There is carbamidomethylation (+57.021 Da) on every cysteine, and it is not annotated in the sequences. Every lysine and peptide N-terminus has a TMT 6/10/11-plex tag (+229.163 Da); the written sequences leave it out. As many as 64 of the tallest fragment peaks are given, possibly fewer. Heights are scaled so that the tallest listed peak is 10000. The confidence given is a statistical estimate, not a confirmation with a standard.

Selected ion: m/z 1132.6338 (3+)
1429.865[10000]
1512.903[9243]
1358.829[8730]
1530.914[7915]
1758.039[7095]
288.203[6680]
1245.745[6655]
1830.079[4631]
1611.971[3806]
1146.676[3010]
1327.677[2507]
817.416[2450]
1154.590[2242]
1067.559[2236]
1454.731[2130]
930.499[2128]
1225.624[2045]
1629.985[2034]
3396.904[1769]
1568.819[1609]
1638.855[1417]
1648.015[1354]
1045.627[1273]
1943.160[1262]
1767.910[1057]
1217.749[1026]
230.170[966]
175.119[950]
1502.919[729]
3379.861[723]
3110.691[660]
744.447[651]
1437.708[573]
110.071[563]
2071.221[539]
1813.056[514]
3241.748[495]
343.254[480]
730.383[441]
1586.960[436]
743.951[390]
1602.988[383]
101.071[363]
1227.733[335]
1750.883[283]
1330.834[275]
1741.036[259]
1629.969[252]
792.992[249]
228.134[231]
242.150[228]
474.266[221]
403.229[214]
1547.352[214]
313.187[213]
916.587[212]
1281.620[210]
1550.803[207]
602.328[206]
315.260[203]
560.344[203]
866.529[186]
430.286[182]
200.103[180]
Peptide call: LSKEETVLATVQALQTASHLSQQADLR 0.99
PTMs: only the fixed ones
Monoisotopic mass: 3394.8826 Da
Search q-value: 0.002
Source protein: Dolichyl-diphosphooligosaccharide--protein glycosyltransferase subunit 2 (RPN2, P04844)
Measured neutral mass: 3394.880 Da
Peak assignments: 175.119 y1 +R; 288.203 y2 +L; 403.229 y3 +D; 474.266 y4 +A; 602.328 y5 +Q; 730.383 y6 +Q; 817.416 y7 +S; 930.499 y8 +L; 1067.559 y9 +H; 1154.590 y10 +S; 1225.624 y11 +A; 1454.731 y13 +QT; 1638.855 y15 +AL; 343.254 b1 +L; 430.286 b2 +S; 916.587 b4 +KE; 1045.627 b5 +E; 1146.676 b6 +T; 1245.745 b7 +V; 1358.829 b8 +L; 1429.865 b9 +A; 1530.914 b10 +T; 1629.985 b11 +V; 1758.039 b12 +Q; 1437.708 y13-NH3; 1550.803 y14-NH3; 1227.733 b7-H2O; 1512.903 b10-H2O; 1611.971 b11-H2O; 315.260 a1; 1217.749 a7; 1330.834 a8; 1502.919 a10; 200.103 internal-QA; 228.134 internal-VQ; 242.150 internal-LQ; 313.187 internal-QAL; 101.071 Imm-Q; 110.071 Imm-H; 230.170 cleaved tag

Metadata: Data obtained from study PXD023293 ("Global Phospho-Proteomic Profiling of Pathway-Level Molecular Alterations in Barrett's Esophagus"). Taxonomy: Homo sapiens. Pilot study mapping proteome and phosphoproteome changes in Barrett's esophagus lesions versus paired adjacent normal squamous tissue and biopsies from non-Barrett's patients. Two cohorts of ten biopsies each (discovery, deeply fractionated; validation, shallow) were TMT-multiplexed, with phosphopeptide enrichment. The protease here was trypsin. These spectra were measured on Q Exactive HF-X. Fragment peaks have been charge-reduced to 1+ wherever their charge could be determined.